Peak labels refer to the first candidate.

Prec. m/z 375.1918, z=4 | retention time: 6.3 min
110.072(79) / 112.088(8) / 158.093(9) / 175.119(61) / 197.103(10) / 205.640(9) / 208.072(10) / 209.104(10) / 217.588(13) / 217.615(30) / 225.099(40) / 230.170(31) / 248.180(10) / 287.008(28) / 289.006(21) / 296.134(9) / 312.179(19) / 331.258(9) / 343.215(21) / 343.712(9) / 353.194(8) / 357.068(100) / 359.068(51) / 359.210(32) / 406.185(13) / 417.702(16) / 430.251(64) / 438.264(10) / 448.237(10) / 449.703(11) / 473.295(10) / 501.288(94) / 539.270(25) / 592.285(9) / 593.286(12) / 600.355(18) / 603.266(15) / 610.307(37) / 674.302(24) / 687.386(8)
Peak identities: y1 +R (175.119), y2 +H (312.179), y5 +GSM[Oxidation] (603.266), y6 +A (674.302), y7^2 +H (406.185), y8^2 +S (449.703), b1 +[TMT6plex]-E (359.210), b2 +A (430.251), b3 +A (501.288), b4 +V (600.355), b5 +S (687.386), y1-17 (158.093), y5-64 (539.270), y6-64 (610.307), y8-64^2 (417.702), a3 (473.295), int SH-28 (197.103), int HA (209.104), int SH (225.099), int SHA (296.134), imm(H) (110.072), imm(R-17) (112.088), whole tag (230.170)
Top hit: [TMT6plex]-EAAVSHAGSM[Oxidation]HR (confident)
Elemental formula: C58[13C]4H101N20[15N]O20S; Protein: Nck-associated protein 1 (Nckap1, P55161); Species: Rattus norvegicus; Order taken from the database: G8-M10

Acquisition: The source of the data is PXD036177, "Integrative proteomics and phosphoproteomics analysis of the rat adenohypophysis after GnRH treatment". The sample comes from Rattus norvegicus. Sample conditions: material: adenohypophysis; multiplexed conditions: negative control and GnRH (gonadorelin) treated. The peptides result from digestion with trypsin. MS2 spectra: HCD, acquired on Q Exactive HF.